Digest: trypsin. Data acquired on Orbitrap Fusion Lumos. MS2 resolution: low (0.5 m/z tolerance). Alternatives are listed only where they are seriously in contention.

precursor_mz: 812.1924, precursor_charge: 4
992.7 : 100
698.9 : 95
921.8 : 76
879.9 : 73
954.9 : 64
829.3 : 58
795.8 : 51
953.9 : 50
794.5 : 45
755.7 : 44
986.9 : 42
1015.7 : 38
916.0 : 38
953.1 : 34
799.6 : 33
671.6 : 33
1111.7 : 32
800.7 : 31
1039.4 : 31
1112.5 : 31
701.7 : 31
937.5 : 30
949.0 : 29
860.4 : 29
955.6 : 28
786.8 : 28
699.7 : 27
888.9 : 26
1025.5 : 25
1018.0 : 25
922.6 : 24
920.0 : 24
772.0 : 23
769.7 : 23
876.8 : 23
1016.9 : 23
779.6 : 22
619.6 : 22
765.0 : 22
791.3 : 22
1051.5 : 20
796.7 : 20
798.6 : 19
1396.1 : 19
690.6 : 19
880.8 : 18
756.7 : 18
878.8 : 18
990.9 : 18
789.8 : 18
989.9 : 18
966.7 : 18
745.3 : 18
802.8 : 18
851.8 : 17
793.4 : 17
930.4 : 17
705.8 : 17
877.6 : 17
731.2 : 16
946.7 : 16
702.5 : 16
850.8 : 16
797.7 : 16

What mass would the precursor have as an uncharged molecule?
First m/z − 1.00728, then × 4: 3244.740 Da.

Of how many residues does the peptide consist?
28 residues in total.

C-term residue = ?
Arginine, written R.

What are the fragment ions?
698.9 y12^2
755.7 y13^2 +L
829.3 y14^2 +F
879.9 y15^2 +T
953.1 y16^2 +F
1018.0 y17^2 +E
921.8 y23^3
954.9 y24^3 +V
1025.5 y26^3 +VL
955.6 b9
671.6 b12^2 +EQE
795.8 b14^2 +FT
1039.4 b18^2
937.5 b9-H2O

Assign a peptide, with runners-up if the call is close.
TAVLVVDKEEQEFTFLNLPEKPVPSFLR (confidence 0.99)